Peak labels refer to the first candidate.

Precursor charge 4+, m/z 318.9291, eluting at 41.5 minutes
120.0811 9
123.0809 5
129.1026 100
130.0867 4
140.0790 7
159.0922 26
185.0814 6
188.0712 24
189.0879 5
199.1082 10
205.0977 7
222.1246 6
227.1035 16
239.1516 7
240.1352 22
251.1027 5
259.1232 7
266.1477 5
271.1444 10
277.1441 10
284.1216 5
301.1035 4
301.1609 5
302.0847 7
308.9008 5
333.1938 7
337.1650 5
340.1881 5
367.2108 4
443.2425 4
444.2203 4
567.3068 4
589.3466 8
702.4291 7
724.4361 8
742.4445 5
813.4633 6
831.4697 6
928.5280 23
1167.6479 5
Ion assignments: y1+ +W 205.0977; y2+ +K 333.1938; y4+ +KQ 589.3466; y5+ +I 702.4291; y6+ +E 831.4697; y7+ +P 928.5280; y3-H2O+ 443.2425; y3-NH3+ 444.2203; y6-H2O+ 813.4633; y9-H2O+ 1167.6479; a2+ 189.0879; PEI internal 340.1881; PEIKQK internal 724.4361; W immonium 159.0922
Best match: SEKPEIKQKW, probability 0.99
Mods: none; Chemical formula: C58H93N15O17; Share of listed intensity explained: 29%; Bond coverage: 6 of 9; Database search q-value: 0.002; Protein match: Nuclear factor 1 B-type (NFIB, O00712); Location: 63-72; Taxon: Homo sapiens; Measured neutral mass: 1271.687 Da; Residues the ladder does not order: S1-K3, K7-Q8

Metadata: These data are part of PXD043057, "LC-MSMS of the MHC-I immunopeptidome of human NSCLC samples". The biological material was derived from Homo sapiens. Sample conditions: material: lung tumor tissue; clinical group: non-small cell lung carcinoma; extract: MHC class I immunoprecipitation (W6/32), eluted peptides. No protease digestion was performed before the peptides were measured. Analysis was carried out on orbitrap.